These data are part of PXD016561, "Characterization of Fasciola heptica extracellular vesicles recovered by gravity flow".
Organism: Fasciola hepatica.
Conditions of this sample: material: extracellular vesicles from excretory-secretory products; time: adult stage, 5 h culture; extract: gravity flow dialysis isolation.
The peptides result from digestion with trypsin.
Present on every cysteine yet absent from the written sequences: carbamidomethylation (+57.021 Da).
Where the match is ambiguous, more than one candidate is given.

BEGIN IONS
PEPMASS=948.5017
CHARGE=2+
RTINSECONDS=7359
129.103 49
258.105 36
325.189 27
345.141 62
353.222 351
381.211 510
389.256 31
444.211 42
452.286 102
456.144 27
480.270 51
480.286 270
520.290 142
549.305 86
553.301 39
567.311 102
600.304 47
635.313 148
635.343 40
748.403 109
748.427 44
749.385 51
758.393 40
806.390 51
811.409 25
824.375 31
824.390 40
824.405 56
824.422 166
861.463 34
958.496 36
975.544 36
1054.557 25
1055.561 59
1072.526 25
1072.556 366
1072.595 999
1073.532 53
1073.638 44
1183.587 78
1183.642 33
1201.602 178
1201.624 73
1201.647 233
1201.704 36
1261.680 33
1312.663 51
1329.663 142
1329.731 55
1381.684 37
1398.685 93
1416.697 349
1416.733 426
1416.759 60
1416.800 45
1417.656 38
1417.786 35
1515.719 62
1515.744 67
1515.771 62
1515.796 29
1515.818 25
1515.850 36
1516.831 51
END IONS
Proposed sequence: [-17.0265]-QIGVVSQEPNLLDMTLR, probability 99%
Formula: C82H138N22O27S
Matched intensity: 59%
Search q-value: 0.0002
Protein match: Multidrug resistance protein 2 (D915_007347, A0A4E0RJS6)
Protein positions: 1095-1111
Species: Fasciola hepatica
Precursor neutral mass: 1894.989 Da
Order not shown by the fragments: Q1-V4, N10-L11, T15-R17
Fragment matches:
  1072.60 y9
  381.21 b4
  1416.73 y12
  480.29 b5
  824.42 b8
  635.31 y5
  520.29 y4
  1329.66 y11
  748.40 y6
  452.29 a5
  567.31 b6
  1398.69 y12-H2O
  549.31 b6-H2O
  1201.62 y10
  345.14 internal SQE
  1055.56 y9-NH3
  1312.66 y11-NH3
  749.39 y13-H2O++
  806.39 b8-H2O
  444.21 internal VSQE
  758.39 y13++
  553.30 internal PNLLD
  958.50 y8-NH3
  975.54 y8
  1261.68 b12
  389.26 y3
  1515.80 y13
  325.19 internal PNL
  1054.56 y9-H2O